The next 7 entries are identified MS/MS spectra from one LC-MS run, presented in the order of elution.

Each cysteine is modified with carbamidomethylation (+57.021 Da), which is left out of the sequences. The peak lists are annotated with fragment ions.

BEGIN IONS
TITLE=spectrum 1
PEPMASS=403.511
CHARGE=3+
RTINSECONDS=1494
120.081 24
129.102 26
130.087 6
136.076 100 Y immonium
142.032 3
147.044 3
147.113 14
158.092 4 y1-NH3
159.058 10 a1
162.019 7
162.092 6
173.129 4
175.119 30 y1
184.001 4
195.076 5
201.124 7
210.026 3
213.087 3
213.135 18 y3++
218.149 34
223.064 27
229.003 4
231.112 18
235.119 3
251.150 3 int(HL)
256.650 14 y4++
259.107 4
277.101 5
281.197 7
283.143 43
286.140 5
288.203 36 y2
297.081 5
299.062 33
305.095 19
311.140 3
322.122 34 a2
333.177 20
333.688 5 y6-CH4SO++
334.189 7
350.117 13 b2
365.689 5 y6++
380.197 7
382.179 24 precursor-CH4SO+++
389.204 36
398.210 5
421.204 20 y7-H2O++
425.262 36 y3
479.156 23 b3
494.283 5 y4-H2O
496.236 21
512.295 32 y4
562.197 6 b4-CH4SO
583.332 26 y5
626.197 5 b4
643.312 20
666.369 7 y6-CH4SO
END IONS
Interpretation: [+26.0157]-CYEM[+15.9949]ASHLR
Probability: 0.90

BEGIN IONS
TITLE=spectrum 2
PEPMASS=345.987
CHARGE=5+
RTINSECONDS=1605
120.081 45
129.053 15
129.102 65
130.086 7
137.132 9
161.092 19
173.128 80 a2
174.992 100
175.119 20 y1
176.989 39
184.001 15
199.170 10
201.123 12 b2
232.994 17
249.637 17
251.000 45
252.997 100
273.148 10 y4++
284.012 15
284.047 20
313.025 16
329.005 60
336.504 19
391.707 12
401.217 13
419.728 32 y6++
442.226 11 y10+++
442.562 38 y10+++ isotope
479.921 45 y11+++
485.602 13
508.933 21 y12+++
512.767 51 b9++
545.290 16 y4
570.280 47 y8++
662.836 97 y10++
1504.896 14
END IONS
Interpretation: VTSLGKDWHRPCLR isolated at M+1
Probability: 0.99

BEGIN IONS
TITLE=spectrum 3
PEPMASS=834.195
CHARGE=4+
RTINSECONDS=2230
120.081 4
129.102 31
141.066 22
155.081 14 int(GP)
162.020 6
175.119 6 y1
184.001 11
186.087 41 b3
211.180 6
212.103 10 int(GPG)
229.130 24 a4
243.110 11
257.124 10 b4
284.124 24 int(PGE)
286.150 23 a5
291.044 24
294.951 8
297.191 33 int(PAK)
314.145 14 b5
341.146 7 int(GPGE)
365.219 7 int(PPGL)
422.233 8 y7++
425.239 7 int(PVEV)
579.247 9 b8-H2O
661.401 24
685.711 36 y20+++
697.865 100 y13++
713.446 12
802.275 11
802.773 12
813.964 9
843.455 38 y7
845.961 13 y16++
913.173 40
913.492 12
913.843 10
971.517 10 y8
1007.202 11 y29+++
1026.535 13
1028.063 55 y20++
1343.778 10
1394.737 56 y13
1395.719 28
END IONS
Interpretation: GGAAGPGEPVEVKEPPGLPAKPPASAQPTDELLR isolated at M+1
Probability: 0.90

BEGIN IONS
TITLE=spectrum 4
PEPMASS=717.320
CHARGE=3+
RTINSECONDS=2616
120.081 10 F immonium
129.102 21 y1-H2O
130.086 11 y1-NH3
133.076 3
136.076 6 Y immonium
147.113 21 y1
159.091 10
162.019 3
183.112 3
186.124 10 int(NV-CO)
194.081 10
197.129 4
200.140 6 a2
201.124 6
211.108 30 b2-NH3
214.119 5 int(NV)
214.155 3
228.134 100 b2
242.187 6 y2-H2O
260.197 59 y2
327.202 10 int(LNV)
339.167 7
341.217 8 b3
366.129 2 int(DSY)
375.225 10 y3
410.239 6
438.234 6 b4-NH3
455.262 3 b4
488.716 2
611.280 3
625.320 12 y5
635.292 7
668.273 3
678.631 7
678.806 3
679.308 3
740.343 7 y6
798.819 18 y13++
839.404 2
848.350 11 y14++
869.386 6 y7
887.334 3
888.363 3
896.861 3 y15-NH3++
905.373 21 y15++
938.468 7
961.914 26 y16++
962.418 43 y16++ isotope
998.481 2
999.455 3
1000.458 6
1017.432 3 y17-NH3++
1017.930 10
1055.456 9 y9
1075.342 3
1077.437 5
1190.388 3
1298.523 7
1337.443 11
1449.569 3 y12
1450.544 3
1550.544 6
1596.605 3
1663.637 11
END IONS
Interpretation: VQLNVFDEQGEEDSYDLK plus a sodium ion in place of a proton (+21.982 Da), site not determined
Probability: 0.90

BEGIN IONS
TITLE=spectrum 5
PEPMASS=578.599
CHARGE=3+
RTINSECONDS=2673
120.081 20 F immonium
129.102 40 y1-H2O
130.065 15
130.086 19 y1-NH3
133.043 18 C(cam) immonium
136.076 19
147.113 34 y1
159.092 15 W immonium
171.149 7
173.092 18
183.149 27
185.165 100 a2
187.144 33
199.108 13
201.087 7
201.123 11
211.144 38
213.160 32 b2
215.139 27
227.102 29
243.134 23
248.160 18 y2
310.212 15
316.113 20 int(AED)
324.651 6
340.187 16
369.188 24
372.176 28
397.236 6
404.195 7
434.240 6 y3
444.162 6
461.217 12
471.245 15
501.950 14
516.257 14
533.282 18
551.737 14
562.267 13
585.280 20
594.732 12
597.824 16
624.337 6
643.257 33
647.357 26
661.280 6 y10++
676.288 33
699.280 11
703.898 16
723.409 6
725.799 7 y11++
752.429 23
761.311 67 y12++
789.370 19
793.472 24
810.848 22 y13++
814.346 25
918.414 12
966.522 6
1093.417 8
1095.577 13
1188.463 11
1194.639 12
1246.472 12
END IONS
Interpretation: LVAEDLSQDCFWTK and a sodium ion in place of a proton (+21.982 Da), position not fixed by the fragments
Probability: 0.90

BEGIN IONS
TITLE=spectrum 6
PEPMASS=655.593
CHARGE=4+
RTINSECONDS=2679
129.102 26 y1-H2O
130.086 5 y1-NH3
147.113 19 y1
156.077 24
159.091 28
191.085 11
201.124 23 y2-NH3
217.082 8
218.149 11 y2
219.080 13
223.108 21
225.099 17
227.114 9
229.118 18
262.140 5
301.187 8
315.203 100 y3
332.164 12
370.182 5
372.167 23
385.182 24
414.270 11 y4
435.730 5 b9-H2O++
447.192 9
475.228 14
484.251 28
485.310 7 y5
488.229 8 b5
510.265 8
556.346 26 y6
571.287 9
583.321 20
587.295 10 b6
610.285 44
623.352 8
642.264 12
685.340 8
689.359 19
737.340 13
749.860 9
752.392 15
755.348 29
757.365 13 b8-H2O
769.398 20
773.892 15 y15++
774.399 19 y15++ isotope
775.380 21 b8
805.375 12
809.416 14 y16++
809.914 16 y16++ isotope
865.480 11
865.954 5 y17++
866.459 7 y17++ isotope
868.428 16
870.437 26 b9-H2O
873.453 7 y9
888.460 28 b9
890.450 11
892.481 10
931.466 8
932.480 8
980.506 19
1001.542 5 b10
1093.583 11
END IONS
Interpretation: KAGCAVTSLLASELTKDDAMAAVPAK isolated at M+1
Probability: 0.99

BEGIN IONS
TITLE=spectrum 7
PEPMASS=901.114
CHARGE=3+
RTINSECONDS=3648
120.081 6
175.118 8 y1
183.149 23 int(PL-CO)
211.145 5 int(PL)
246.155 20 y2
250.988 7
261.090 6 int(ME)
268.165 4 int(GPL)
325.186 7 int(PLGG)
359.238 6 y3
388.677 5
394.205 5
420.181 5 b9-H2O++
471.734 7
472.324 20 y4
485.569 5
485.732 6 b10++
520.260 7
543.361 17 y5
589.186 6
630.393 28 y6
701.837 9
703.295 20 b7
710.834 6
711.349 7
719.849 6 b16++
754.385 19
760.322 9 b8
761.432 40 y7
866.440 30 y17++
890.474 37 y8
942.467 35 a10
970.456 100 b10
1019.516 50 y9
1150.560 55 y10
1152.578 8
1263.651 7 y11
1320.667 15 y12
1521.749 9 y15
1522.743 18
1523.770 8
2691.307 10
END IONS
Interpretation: TDTGRGN[+0.9840]GPLPLGGSGLMEEMSALLAR
Probability: 0.90

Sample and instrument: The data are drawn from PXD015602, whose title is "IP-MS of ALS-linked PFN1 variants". The sample originates from Homo sapiens. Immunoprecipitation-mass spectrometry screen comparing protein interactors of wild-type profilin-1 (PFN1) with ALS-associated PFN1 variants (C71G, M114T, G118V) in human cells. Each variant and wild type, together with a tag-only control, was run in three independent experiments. Cleaved with trypsin. These are HCD spectra acquired on Q Exactive.